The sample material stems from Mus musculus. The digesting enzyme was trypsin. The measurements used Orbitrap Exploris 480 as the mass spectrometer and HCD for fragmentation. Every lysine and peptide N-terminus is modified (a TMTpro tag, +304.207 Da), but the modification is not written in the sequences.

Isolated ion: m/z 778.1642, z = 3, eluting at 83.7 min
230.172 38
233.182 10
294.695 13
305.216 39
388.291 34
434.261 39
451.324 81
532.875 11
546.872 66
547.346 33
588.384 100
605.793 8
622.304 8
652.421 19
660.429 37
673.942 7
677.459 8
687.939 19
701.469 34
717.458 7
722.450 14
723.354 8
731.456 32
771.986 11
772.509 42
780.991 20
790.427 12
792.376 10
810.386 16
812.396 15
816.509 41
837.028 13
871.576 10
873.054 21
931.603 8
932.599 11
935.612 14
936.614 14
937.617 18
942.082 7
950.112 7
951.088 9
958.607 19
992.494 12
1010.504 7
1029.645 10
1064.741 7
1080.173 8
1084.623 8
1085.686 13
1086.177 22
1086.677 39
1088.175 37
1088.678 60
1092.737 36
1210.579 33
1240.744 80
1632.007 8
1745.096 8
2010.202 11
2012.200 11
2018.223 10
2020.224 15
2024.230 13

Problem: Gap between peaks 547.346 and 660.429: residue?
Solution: The observed gap, 113.083, agrees with the residue mass of leucine or isoleucine (L/I), 113.084.

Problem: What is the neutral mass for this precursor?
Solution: 2331.471 Da, the result of (m/z minus 1.00728) times 3.

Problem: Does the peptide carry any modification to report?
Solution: None.

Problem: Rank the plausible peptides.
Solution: ELLKPNASVALHK (prob. 99%)

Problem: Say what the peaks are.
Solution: {"451.324": "y1", "588.384": "y2", "294.695": "y2++", "701.469": "y3", "772.509": "y4", "871.576": "y5", "958.607": "y6", "1029.645": "y7", "1240.744": "y9", "837.028": "y10++", "950.112": "y12++", "434.261": "b1", "547.346": "b2", "660.429": "b3", "1092.737": "b4", "546.872": "b4++", "652.421": "b6++", "687.939": "b7++", "731.456": "b8++", "780.991": "b9++", "1632.007": "b10", "816.509": "b10++", "1745.096": "b11", "873.054": "b11++", "722.450": "b8-H2O++", "771.986": "b9-H2O++", "1064.741": "a4", "305.216": "intact tag"}